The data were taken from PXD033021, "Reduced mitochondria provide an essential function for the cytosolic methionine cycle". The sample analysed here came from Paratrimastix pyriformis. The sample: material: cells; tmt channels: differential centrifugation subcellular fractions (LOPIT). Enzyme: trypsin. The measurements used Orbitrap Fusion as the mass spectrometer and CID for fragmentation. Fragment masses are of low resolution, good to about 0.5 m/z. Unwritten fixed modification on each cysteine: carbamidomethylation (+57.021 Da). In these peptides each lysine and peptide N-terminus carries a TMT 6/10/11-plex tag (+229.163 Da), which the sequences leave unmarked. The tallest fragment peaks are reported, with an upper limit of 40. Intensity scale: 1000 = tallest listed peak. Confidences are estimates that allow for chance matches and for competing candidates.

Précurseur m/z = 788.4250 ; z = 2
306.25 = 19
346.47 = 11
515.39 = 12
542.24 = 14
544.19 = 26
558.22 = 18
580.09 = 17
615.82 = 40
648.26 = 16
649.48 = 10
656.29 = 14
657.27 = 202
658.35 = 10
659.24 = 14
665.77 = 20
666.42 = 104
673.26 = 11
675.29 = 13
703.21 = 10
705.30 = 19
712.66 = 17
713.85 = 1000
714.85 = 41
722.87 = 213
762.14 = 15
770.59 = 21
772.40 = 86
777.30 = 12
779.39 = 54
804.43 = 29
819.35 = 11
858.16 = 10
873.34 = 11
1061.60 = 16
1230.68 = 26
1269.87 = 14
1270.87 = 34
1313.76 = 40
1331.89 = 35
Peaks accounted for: 772.40 = b6, 779.39 = prec-H2O^2, 804.43 = y8, 1230.68 = b11, 1313.76 = b12-H2O, 1331.89 = b12
Suggested sequence: GGDVTITNDGATIL - good, 90%
Mods: only the fixed ones
Elemental formula: C64[13C]4H115N16[15N]O25
Calculated mass: 1574.8355 Da
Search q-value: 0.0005
Protein: T-complex protein 1 subunit delta (PAPYR_8727, A0ABQ8UA52)
Protein positions: 43-56
Precursor neutral mass: 1574.835 Da
Peptide ends: one end was not made by the enzyme
Stretches of unproven order: G1-I6, T7-A11